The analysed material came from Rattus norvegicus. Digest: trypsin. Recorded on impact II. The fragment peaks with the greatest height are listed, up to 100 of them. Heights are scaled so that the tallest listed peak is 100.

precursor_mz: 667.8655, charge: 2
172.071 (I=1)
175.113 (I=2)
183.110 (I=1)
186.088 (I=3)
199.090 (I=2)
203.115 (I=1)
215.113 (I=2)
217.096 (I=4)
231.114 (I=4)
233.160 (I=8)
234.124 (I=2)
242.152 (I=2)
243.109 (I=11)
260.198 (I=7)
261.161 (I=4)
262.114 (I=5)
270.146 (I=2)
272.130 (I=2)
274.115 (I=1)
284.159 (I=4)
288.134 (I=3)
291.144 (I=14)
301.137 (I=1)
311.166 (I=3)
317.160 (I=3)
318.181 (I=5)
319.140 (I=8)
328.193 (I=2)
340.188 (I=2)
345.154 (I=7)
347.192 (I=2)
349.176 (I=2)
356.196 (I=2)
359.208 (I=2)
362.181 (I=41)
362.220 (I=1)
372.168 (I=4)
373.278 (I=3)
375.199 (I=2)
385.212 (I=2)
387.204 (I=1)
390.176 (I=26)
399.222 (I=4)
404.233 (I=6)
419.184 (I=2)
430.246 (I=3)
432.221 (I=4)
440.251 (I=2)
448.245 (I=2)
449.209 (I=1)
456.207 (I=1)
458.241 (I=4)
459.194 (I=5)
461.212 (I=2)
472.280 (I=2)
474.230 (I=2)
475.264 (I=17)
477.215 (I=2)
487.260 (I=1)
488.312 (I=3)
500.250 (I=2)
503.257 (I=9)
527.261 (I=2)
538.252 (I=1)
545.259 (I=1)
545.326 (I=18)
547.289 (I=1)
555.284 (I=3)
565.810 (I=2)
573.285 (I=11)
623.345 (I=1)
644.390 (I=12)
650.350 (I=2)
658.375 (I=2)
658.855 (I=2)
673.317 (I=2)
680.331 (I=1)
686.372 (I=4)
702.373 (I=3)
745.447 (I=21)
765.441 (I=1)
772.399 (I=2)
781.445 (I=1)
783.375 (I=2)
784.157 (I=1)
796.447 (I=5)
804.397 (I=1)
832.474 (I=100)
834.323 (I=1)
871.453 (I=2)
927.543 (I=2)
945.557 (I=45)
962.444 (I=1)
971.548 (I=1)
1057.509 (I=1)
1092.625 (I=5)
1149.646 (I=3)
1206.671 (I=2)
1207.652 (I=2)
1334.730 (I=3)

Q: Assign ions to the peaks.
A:
y2 +LK: 260.198
y3 +L: 373.278
y4 +D: 488.312
y5 +G: 545.326
y6 +V: 644.390
y7 +T: 745.447
y8 +S: 832.474
y9 +L: 945.557
y10 +F: 1092.625
y11 +G: 1149.646
y12 +G: 1206.671
b3 +AGG: 186.088
b4 +G: 243.109
b5 +F: 390.176
b6 +L: 503.257
b11: 962.444
y9-18: 927.543
y13-18^2: 623.345
b5-18: 372.168
b8-18: 673.317
b9-18: 772.399
a4: 215.113
a5: 362.181
a6: 475.264
precursor-18^2: 658.855
precursor: 1334.730
internal-GGG: 172.071
internal-FL: 261.161
internal-GFL: 318.181
internal-GGGF: 319.140
internal-GGFL: 375.199
internal-GDLL: 399.222

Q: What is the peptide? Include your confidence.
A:
1. AGGGFLSTVGDLLK, probability 0.99